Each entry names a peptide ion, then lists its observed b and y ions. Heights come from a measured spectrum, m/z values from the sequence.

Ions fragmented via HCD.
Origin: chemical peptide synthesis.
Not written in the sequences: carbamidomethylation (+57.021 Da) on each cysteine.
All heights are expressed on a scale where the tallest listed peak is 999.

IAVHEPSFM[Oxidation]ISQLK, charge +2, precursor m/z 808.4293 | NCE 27
- (147.113) 77 [y_1]
- (185.128) 154 [b_2]
- (260.197) 51 [y_2]
- (284.197) 51 [b_3]
- (421.256) 282 [b_4]
- (475.287) 102 [y_4]
- (514.747) 77 [b_9^2]
- (550.298) 768 [b_5]
- (588.372) 26 [y_5]
- (666.834) 538 [y_11^2]
- (716.369) 179 [y_12^2]
- (735.407) 51 [y_6]
- (751.887) 77 [y_13^2]
- (882.475) 51 [y_7]
- (969.507) 26 [y_8]
- (1028.487) 51 [b_9]
- (1066.560) 999 [y_9]
- (1141.571) 77 [b_10]
- (1195.603) 282 [y_10]
- (1332.662) 77 [y_11]

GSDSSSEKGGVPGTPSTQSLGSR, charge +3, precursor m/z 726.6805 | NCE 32
- (145.061) 20 [b_2]
- (175.119) 60 [y_1]
- (260.088) 20 [b_3]
- (262.151) 10 [y_2]
- (319.172) 80 [y_3]
- (347.120) 20 [b_4]
- (432.257) 70 [y_4]
- (466.743) 490 [y_9^2]
- (517.267) 20 [y_10^2]
- (519.289) 190 [y_5]
- (594.304) 220 [y_12^2]
- (647.347) 120 [y_6]
- (650.226) 30 [b_7]
- (748.395) 250 [y_7]
- (830.376) 20 [b_18^2]
- (835.427) 320 [y_8]
- (892.364) 160 [b_10]
- (916.461) 20 [y_19^2]
- (932.480) 999 [y_9]
- (991.433) 500 [b_11]
- (1033.527) 30 [y_10]
- (1090.549) 120 [y_11]
- (1145.507) 60 [b_13]
- (1187.601) 160 [y_12]
- (1246.555) 110 [b_14]

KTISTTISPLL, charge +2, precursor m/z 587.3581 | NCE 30
- (132.102) 460 [y_1]
- (230.150) 30 [b_2]
- (245.186) 190 [y_2]
- (342.239) 999 [y_3]
- (343.234) 170 [b_3]
- (373.226) 20 [b_7^2]
- (416.742) 160 [b_8^2]
- (429.271) 320 [y_4]
- (430.266) 110 [b_4]
- (465.269) 400 [b_9^2]
- (521.811) 30 [b_10^2]
- (531.314) 90 [b_5]
- (632.361) 160 [b_6]
- (745.445) 310 [b_7]
- (832.477) 939 [b_8]
- (929.530) 50 [b_9]
- (1042.614) 310 [b_10]

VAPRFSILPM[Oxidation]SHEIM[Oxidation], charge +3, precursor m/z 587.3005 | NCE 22
- (166.053) 160 [y_1]
- (171.113) 120 [b_2]
- (279.137) 20 [y_2]
- (329.687) 20 [b_6^2]
- (386.229) 90 [b_7^2]
- (438.683) 999 [y_7^2]
- (442.771) 220 [b_8^2]
- (491.298) 20 [b_9^2]
- (495.225) 140 [y_8^2]
- (632.271) 30 [y_5]
- (658.367) 30 [b_6]
- (741.382) 50 [b_13^2]
- (771.451) 470 [b_7]
- (779.306) 30 [y_6]
- (795.394) 410 [y_13^2]
- (797.924) 200 [b_14^2]
- (830.913) 40 [y_14^2]
- (876.359) 769 [y_7]
- (884.535) 380 [b_8]
- (989.443) 30 [y_8]

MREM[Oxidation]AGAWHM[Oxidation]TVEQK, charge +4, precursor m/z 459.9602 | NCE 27
- (147.113) 375 [y_1]
- (209.099) 71 [b_3^2]
- (275.171) 321 [y_2]
- (282.617) 500 [b_4^2]
- (288.149) 268 [b_2]
- (318.136) 54 [b_5^2]
- (346.646) 71 [b_6^2]
- (404.214) 178 [y_3]
- (417.191) 589 [b_3]
- (425.205) 54 [y_11^3]
- (444.716) 678 [y_7^2]
- (503.282) 143 [y_4]
- (537.755) 500 [y_8^2]
- (564.227) 428 [b_4]
- (569.264) 785 [y_14^3]
- (573.274) 482 [y_9^2]
- (601.785) 999 [y_10^2]
- (604.330) 285 [y_5]
- (637.303) 696 [y_11^2]
- (751.365) 285 [y_6]
- (888.424) 143 [y_7]